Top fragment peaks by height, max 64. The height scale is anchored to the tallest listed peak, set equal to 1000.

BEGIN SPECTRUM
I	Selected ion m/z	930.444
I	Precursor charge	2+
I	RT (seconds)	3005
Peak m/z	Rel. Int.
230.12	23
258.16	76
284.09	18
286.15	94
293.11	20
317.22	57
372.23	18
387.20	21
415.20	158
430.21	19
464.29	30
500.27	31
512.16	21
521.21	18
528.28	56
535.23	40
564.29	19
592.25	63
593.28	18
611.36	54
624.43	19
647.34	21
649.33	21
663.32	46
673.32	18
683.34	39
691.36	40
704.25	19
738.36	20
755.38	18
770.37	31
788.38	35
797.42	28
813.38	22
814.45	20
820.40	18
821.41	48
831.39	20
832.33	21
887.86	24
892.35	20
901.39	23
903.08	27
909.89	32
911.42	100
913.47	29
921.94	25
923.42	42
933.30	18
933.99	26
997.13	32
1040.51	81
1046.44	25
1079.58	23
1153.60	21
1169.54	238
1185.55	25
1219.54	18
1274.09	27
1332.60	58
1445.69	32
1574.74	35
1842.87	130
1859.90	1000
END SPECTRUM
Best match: WVELYEENGEFFLGK
Confidence: 0.99
Modifications: none; Elemental formula: C89H122N18O26; Theoretical neutral mass: 1858.8778 Da; Share of listed intensity explained: 61%; Cleavages seen: 9 of 14; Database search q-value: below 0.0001; Protein: Lipoprotein (SAMN05444388_102637, A0A1M5JPG0); Location: 80-94
Labelled peaks:
* 1859.90 = precursor
* 1169.54 = y10
* 415.20 = b3
* 286.15 = b2
* 1040.51 = y9
* 258.16 = a2
* 1332.60 = y11
* 317.22 = y3
* 528.28 = b4
* 611.36 = y5
* 691.36 = b5
* 1574.74 = y13
* 1445.69 = y12
* 464.29 = y4
* 797.42 = y7
* 1046.44 = b8-NH3
* 921.94 = precursor-NH3++
* 387.20 = a3
* 673.32 = b5-H2O

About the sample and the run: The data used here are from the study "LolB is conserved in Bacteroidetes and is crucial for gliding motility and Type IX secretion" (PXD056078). The sample was taken from Flavobacterium johnsoniae. The digestion used trypsin. MS instrument: timsTOF Pro.